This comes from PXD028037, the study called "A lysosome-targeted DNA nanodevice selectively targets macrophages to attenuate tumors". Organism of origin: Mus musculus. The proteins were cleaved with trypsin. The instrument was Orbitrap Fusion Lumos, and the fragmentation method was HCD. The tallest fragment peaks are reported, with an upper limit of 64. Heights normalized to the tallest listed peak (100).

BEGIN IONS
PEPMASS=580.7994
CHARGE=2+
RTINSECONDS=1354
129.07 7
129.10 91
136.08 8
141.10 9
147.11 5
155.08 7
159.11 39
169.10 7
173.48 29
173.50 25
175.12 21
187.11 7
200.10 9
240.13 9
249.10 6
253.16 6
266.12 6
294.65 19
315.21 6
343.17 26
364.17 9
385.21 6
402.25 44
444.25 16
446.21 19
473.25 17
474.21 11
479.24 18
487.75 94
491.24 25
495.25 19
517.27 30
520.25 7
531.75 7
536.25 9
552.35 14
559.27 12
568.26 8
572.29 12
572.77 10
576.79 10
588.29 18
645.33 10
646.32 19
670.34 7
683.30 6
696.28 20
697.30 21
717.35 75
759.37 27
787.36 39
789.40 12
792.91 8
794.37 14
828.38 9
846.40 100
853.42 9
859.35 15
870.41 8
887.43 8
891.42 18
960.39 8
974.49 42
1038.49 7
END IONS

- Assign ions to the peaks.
  159.11: a2, 169.10: b2-H2O, 175.12: y1, 187.11: b2, 315.21: b3, 402.25: y3, 444.25: b4, 479.24: y8-NH3++, 487.75: y8++, 517.27: y4, 572.29: p-NH3++, 646.32: y5, 717.35: y6, 828.38: y7-H2O, 846.40: y7, 974.49: y8

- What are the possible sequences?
  SVKEAEDNIR - firm, 99%

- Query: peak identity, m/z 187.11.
  m/z 187.11 represents b2, namely the first 2 residues (SV), charge 1+.